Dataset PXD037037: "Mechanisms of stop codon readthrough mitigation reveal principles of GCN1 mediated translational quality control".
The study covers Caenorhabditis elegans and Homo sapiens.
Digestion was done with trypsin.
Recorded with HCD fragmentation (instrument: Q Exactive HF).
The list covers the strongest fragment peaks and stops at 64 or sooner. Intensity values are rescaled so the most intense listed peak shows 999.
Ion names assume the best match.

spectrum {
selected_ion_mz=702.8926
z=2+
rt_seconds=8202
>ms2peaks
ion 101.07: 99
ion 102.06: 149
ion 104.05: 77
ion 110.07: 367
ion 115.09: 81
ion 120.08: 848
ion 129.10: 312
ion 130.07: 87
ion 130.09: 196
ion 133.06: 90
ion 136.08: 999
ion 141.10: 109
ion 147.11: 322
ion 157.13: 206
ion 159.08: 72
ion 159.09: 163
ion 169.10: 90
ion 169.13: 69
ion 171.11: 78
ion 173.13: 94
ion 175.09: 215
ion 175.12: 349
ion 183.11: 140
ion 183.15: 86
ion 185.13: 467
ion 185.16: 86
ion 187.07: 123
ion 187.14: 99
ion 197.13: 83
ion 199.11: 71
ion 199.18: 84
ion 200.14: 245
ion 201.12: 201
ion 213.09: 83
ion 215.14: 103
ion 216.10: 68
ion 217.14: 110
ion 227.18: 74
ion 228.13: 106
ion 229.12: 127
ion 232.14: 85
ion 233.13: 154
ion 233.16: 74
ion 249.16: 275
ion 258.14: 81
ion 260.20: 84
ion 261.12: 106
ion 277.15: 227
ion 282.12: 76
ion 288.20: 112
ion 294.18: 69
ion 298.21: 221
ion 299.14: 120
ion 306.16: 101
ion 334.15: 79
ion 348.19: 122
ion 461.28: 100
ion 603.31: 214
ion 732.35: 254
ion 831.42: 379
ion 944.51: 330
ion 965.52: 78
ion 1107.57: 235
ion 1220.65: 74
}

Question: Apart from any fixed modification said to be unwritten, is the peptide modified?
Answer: No, nothing to report.

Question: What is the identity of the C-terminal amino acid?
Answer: R (arginine).

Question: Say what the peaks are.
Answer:
Imm-E	102.06
Imm-Y	136.08
a2	157.13
y1	175.12
b2	185.13
y2	288.20
b3	298.21
ALY internal	348.19
b4	461.28
y5	603.31
y6	732.35
y7	831.42
y8	944.51
y9	1107.57
y10	1220.65

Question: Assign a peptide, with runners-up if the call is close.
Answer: LALYLVEGEELR
Estimated confidence: almost certain
Also possible: none

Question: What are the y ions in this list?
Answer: y1, y2, y5, y6, y7, y8, y9 and y10.

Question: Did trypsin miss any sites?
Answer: None present.

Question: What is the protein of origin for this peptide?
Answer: N-alpha-acetyltransferase 16, NatA auxiliary subunit (hpo-29, Q8WTL6, Caenorhabditis elegans), residues 302 to 313.